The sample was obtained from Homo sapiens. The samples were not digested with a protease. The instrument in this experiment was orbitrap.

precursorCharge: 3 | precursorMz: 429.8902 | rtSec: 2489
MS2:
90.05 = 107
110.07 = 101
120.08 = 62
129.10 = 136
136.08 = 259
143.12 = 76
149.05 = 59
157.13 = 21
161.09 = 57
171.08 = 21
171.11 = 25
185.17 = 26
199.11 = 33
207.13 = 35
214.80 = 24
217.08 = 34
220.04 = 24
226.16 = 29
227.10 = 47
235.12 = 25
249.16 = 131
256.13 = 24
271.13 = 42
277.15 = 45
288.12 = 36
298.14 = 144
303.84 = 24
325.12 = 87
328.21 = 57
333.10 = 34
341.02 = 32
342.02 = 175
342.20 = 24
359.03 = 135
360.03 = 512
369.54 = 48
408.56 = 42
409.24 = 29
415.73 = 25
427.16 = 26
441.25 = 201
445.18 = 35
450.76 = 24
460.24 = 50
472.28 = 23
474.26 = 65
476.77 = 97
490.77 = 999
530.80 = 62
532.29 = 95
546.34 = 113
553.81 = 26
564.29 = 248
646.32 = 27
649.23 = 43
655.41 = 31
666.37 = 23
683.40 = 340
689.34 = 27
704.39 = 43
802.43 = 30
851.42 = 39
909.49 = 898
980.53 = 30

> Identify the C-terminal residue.
Alanine, symbol A.

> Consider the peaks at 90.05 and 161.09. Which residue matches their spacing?
They sit 71.04 apart, and that matches alanine (A) (residue mass 71.04).

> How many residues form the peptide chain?
Length: 11 residues.

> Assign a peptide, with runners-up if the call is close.
YLLRHPEAM[Oxidation]AA
Conf.: very high, 99%

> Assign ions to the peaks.
y1 90.05
imm H 110.07
imm Y 136.08
y2 161.09
PE-CO internal 199.11
HP-CO internal 207.13
PE internal 227.10
HP internal 235.12
a2 249.16
b2 277.15
PEA internal 298.14
b5(2+) 342.20
parent-CH4SO(3+) 408.56
PEAM[Oxidation] internal 445.18
b8(2+) 490.77
b4 546.34
b9(2+) 564.29
a5 655.41
b5-NH3 666.37
b5 683.40
b7 909.49
b8 980.53

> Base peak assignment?
m/z 490.77 = b8(2+); the first 8 residues (YLLRHPEA), charge 2+.

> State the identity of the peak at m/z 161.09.
The signal at m/z 161.09 is annotated y2: the last 2 residues (AA), charge 1+.

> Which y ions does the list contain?
y1 and y2.

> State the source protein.
Cytochrome P450 7B1 (CYP7B1, O75881), residues 307 to 317.